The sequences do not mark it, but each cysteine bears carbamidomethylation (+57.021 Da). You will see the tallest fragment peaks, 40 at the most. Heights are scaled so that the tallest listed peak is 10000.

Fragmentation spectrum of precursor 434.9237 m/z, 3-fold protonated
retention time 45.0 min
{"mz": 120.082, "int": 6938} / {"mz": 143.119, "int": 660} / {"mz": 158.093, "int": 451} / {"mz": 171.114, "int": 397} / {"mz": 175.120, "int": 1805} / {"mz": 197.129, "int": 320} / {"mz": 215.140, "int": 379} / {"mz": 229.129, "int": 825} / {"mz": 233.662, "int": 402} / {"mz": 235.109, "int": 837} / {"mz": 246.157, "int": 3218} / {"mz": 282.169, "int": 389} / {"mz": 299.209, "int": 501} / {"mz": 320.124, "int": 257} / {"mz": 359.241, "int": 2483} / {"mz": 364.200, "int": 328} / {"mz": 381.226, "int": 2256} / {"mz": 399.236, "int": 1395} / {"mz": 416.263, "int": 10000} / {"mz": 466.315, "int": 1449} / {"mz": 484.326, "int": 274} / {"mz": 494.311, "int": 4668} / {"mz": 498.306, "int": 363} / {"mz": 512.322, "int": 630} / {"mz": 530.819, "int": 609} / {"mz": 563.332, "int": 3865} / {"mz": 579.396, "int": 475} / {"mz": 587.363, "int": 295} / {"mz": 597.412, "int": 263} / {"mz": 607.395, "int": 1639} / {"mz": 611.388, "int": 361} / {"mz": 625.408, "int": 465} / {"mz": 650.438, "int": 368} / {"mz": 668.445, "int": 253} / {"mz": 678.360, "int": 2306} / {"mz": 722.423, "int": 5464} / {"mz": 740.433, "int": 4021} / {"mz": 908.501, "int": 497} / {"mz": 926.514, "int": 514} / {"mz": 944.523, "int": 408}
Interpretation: ELRILDFGLAR
ID confidence: confident
Molecular formula: C59H99N17O16; Calculated monoisotopic mass: 1301.7456 Da; Precursor mass error: +2.8 ppm; Bond coverage: 10 of 10; Protein's organism: Homo sapiens; Stretches of unproven order: none
Ion assignments:
175.120: y1
246.157: y2
359.241: y3
416.263: y4
563.332: y5
282.169: y5^2
678.360: y6
530.819: y9^2
587.363: y10^2
399.236: b3
512.322: b4
625.408: b5
740.433: b6
944.523: b8
158.093: y1-NH3
229.129: y2-NH3
381.226: b3-H2O
494.311: b4-H2O
607.395: b5-H2O
722.423: b6-H2O
926.514: b8-H2O
215.140: a2
484.326: a4
597.412: a5
143.119: internal GL-CO
171.114: internal GL
320.124: internal DFG
498.306: internal RILD
120.082: imm(F)

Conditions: The sample originates from Homo sapiens. Fragmentation technique: HCD.